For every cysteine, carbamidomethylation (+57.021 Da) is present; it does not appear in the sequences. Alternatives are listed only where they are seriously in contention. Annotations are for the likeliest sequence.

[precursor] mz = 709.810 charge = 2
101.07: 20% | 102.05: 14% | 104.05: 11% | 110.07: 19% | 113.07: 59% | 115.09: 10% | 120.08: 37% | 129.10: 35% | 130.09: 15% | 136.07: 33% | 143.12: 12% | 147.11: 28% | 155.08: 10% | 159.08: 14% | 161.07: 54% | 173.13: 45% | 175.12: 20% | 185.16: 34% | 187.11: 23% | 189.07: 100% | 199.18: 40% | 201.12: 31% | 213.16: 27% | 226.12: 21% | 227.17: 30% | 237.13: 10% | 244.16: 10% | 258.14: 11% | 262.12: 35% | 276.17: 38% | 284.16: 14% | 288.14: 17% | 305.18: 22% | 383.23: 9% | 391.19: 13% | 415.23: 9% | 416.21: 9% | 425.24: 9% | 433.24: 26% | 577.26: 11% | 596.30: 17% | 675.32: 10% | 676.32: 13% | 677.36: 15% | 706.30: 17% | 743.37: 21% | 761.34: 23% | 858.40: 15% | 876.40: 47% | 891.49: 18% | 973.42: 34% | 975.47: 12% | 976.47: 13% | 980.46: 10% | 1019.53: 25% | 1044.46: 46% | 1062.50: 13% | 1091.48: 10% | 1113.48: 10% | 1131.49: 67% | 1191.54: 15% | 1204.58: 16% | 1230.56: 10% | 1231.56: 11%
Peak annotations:
- 189.07: b2
- 1131.49: y10
- 161.07: a2
- 1044.46: y9
- 120.08: imm(F)
- 129.10: y1-H2O
- 973.42: y8
- 136.07: imm(Y)
- 147.11: y1
- 433.24: y4
- 305.18: y3
- 743.37: y6
- 101.07: imm(Q)
- 596.30: y5
- 288.14: b3
- 858.40: y7
- 130.09: y1-NH3
- 104.05: imm(M)
- 1231.56: y11 isotope
- 258.14: internal VSA
- 1230.56: y11
- 1113.48: y10-H2O
- 416.21: y4-NH3
- 415.23: y4-H2O
Assignment: GMVSADDFYQGTK (prob. 0.90)
PTMs: none | Theoretical neutral mass: 1417.6184 Da | Intensity explained: 45% | Cleavages seen: 10 of 12 | Organism: Sparus aurata | Measured neutral mass: 1417.605 Da

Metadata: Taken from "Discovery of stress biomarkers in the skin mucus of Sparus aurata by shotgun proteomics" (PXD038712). The sample was taken from Sparus aurata. Sample conditions: material: skin mucus; treatment: hypoxia. Peptides were produced with trypsin as the protease. Instrument for these spectra: Q Exactive.